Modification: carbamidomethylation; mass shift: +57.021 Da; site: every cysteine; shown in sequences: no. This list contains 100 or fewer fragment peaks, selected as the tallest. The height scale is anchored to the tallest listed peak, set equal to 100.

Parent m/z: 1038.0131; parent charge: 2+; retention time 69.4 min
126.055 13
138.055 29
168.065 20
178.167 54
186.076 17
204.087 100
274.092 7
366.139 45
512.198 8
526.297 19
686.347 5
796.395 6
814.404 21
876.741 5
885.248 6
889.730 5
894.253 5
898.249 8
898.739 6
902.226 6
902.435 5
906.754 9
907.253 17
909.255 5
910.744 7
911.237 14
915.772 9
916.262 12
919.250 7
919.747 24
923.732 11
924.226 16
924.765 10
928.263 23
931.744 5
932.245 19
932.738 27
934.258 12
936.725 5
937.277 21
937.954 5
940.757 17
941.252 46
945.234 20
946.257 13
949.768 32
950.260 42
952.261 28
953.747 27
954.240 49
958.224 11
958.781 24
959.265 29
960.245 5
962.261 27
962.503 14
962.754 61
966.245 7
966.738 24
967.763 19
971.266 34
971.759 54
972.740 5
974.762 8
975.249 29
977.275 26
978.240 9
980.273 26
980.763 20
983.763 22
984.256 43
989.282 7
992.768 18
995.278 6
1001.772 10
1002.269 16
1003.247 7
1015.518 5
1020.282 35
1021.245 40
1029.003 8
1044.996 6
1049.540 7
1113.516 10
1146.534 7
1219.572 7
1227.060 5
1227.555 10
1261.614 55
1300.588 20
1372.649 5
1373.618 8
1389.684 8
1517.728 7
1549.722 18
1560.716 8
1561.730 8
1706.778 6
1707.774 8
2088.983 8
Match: SLAASGAQQPDSPGGPQPPGQK
Match confidence: highly likely, 90%
Close rivals: none
Calculated mass: 2074.0079 Da
Bond coverage: 8 of 21
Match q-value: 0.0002
Protein match: Intracellular hyaluronan-binding protein 4 (Habp4, Q9JKS5)
Order not fixed by the main ion series: S1-L2, A4-A7, P10-D11, P13-Q17, P18-K22
Peak identities: 526.297 y_5; 686.347 b_8; 796.395 b_9-H2O; 814.404 b_9; 902.435 y_19^2; 937.954 y_20^2; 962.503 y_10; 1029.003 prec-H2O^2; 1049.540 y_11; 1113.516 b_12; 1261.614 y_13; 1372.649 y_14-NH3; 1389.684 y_14; 1517.728 y_15; 1549.722 b_17

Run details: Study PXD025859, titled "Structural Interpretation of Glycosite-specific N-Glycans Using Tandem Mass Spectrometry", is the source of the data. Recorded for this sample: organism: Mus musculus; material: brain; treatment: untreated; extract: C18 desalting, MAX then HILIC glycopeptide enrichment. Enzymatic digestion was performed using trypsin. These are HCD spectra acquired on Orbitrap Fusion Lumos.